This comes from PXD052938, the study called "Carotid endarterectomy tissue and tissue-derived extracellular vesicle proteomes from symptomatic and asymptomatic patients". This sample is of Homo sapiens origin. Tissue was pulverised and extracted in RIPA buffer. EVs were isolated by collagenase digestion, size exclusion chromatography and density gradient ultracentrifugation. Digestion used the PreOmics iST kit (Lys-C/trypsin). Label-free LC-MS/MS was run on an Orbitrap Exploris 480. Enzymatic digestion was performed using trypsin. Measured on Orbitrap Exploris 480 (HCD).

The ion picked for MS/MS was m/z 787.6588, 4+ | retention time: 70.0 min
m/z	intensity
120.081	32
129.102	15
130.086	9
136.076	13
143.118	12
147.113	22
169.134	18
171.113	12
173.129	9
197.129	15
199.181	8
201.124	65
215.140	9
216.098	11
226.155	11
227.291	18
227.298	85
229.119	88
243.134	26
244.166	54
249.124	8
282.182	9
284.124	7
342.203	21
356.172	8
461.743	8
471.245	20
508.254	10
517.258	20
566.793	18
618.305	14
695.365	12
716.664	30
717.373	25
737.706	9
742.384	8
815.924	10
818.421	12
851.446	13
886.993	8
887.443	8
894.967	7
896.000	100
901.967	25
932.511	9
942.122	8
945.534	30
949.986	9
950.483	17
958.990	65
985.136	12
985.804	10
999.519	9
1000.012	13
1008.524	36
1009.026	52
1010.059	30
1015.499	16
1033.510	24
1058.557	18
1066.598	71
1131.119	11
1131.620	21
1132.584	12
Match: FAHYVVTSQVVNTANEAREVAFDLEIPK (highly likely)
Calculated monoisotopic mass: 3146.6037 Da; Intensity explained: 43%; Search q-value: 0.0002; Observed mass: 3146.606 Da; Residues the ladder does not order: F1-H3, Y4-V5, S8-Q9, N15-V20, A21-I26
Identified fragments: imm F (120.081), y1-H2O (129.102), y1-NH3 (130.086), imm Y (136.076), y1 (147.113), y2-H2O (226.155), y2 (244.166), b3 (356.172), int. DLEI (471.245), b9-H2O++ (508.254), b9++ (517.258), b10++ (566.793), b5 (618.305), b6 (717.373), y14++ (815.924), b7 (818.421), y15++ (851.446), b8-H2O (887.443), y16++ (901.967), y8 (932.511), y17-H2O++ (949.986), y17-NH3++ (950.483), y17++ (958.990), y18-H2O++ (999.519), y18-NH3++ (1000.012), y18++ (1008.524), y18++ isotope (1009.026), b9-H2O (1015.499), b9 (1033.510), b10 (1132.584)